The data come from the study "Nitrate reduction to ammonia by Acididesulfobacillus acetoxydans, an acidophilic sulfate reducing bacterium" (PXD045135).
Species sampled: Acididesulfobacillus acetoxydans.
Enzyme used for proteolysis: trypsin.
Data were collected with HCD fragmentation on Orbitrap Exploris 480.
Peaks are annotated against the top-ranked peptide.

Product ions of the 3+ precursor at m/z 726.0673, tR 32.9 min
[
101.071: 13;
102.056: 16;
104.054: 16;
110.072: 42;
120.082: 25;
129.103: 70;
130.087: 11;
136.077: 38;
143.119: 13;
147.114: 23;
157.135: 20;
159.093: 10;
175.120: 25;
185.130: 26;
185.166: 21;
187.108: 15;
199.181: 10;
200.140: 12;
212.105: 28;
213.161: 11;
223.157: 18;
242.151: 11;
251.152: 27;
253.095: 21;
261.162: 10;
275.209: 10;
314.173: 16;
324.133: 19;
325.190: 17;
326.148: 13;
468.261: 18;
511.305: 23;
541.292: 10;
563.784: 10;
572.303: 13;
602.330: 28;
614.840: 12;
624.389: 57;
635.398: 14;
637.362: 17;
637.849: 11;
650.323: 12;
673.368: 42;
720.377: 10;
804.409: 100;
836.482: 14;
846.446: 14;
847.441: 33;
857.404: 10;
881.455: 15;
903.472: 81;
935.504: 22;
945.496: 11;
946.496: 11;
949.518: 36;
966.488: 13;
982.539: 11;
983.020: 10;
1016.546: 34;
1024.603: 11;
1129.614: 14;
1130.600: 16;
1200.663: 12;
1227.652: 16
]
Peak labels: 101.071 [immonium Q], 102.056 [immonium E], 104.054 [immonium M], 110.072 [immonium H], 120.082 [immonium F], 175.120 [y1+], 185.166 [int IV-CO], 212.105 [int PN], 213.161 [int IV], 223.157 [a2+], 251.152 [b2+], 261.162 [int IF], 325.190 [int LPN], 326.148 [int PNN], 511.305 [b4+], 572.303 [b10-NH3++], 602.330 [y5+], 624.389 [b5+], 637.362 [b11++], 673.368 [y6+], 720.377 [parent-NH3+++], 804.409 [y7+], 881.455 [y16-NH3++], 903.472 [y8+], 949.518 [b8+], 1016.546 [y9+], 1130.600 [y10+], 1227.652 [y11+]
Interpretation: HIFILPNNPNIVMAAEQVR, 0.99
Calculated monoisotopic mass: 2175.1623 Da
Precursor error: +8.2 ppm
Cleavages seen: 11 of 18
Protein: DAK2 domain fusion protein YloV (DEACI_0846, A0A8S0Y449)
Position in protein: 439-457
Species: Acididesulfobacillus acetoxydans